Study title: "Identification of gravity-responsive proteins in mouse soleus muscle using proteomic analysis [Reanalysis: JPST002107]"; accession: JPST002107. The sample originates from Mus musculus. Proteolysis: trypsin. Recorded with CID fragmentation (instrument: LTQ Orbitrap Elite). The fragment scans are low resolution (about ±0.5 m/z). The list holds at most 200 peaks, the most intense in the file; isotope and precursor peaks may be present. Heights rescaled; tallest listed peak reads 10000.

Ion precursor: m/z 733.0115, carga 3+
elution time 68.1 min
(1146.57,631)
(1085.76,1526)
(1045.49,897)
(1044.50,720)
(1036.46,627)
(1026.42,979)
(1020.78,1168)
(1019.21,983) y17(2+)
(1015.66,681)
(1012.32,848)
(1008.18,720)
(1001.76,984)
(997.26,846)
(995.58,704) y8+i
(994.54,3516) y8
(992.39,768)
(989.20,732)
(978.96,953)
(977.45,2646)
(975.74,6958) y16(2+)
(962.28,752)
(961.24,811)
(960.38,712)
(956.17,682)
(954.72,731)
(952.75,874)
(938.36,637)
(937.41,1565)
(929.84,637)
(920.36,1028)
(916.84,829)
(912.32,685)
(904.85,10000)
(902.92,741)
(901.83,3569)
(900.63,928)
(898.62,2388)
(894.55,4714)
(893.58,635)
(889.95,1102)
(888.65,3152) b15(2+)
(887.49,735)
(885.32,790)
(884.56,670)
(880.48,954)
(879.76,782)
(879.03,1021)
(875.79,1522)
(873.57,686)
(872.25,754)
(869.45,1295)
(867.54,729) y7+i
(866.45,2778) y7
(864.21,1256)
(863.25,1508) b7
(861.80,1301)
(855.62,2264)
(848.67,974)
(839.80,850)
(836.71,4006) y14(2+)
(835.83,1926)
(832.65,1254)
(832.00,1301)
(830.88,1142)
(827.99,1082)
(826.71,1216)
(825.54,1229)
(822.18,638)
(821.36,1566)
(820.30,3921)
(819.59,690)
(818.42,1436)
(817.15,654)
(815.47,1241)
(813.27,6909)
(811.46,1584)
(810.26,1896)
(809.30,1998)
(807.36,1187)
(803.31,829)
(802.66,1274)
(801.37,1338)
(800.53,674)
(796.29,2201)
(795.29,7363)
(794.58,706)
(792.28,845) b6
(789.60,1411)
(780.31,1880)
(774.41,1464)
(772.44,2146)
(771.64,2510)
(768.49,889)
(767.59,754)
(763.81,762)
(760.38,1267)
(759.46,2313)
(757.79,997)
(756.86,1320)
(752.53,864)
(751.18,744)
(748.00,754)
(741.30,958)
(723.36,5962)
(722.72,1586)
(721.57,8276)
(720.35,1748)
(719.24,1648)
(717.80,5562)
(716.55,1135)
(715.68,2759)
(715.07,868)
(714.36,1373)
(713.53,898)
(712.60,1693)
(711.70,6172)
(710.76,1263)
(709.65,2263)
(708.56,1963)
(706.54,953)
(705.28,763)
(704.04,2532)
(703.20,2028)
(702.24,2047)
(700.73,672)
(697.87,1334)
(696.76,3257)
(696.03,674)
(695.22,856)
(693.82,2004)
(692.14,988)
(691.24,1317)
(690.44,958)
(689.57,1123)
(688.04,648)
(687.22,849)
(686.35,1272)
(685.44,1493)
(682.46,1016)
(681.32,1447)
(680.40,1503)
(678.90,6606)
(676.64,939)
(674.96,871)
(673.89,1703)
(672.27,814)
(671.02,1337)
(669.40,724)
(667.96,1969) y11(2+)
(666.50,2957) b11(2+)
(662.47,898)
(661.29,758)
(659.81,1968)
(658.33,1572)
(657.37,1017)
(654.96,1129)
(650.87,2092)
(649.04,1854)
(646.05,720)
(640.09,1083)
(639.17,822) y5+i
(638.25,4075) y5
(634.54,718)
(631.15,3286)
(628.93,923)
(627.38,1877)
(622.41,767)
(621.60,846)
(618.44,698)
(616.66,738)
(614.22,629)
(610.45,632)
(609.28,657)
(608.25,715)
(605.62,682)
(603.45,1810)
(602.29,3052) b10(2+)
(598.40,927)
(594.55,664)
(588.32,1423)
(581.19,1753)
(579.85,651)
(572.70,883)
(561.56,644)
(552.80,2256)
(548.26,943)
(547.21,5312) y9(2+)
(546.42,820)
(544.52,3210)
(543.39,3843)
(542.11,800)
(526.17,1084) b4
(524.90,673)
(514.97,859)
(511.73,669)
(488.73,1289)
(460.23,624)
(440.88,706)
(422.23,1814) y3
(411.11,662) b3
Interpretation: C[+57.0215]SYDEHAKLVQEVTDFAK[+57.0215], 50%; or C[+57.0215]SYDEHAKLVQEVTD[+57.0215]FAK, 15%; or C[+57.0215]SYDEHAKLVQE[+57.0215]VTDFAK, 5%
Same sequence; the site is what is uncertain.